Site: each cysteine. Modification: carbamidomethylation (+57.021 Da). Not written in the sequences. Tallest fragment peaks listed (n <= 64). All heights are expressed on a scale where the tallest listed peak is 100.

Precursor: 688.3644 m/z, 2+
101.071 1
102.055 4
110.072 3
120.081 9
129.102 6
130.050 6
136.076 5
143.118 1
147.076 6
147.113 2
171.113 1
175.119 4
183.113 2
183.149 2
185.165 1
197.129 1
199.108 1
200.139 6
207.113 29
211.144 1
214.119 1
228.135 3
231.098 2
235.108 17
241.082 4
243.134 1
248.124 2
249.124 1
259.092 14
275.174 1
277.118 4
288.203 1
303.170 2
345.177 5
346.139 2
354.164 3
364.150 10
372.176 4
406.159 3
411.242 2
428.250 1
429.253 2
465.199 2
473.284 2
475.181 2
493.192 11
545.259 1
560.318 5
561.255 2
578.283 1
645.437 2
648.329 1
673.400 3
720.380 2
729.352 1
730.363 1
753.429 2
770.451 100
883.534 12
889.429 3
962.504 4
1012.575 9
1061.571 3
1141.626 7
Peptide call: SFEELPLSANLR
Match confidence: 0.99
Other candidates: n/a
Mods: none; Molecular formula: C61H98N16O20; Theoretical neutral mass: 1374.7143 Da; Error: -0.1 ppm; Matched intensity: 79%; Source protein: RNA helicase (NEMVEDRAFT_v1g89179, A7RPJ2); Position in protein: 47-58; Species: Nematostella vectensis; Order not fixed by the main ion series: S1-F2, A9-N10
Fragment matches: {"y1 +R": 175.12, "y2 +L": 288.20, "y4 +AN": 473.28, "y5 +S": 560.32, "y6 +L": 673.40, "y7 +P": 770.45, "y8 +L": 883.53, "y9 +E": 1012.58, "y10 +E": 1141.63, "b2 +SF": 235.11, "b3 +E": 364.15, "b4 +E": 493.19, "y7-NH3": 753.43, "b3-H2O": 346.14, "b4-H2O": 475.18, "a2": 207.11, "a4": 465.20, "internal-LP-CO": 183.15, "internal-NL-CO": 200.14, "internal-LP": 211.14, "internal-NL": 228.14, "internal-EE-CO": 231.10, "internal-EE-H2O": 241.08, "internal-EL": 243.13, "internal-FE-CO": 249.12, "internal-EE": 259.09, "internal-FE": 277.12, "internal-EEL-H2O": 354.16, "internal-EEL": 372.18, "internal-FEE": 406.16, "imm(E)": 102.06, "imm(F)": 120.08}

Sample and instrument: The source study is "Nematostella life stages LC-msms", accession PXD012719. Sample: Nematostella vectensis. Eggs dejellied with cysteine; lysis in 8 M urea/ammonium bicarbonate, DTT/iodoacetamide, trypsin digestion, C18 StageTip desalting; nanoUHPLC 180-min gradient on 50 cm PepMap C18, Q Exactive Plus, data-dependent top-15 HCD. Digestion was done with trypsin. Fragments with a clear isotope pattern were recalculated as singly charged ions.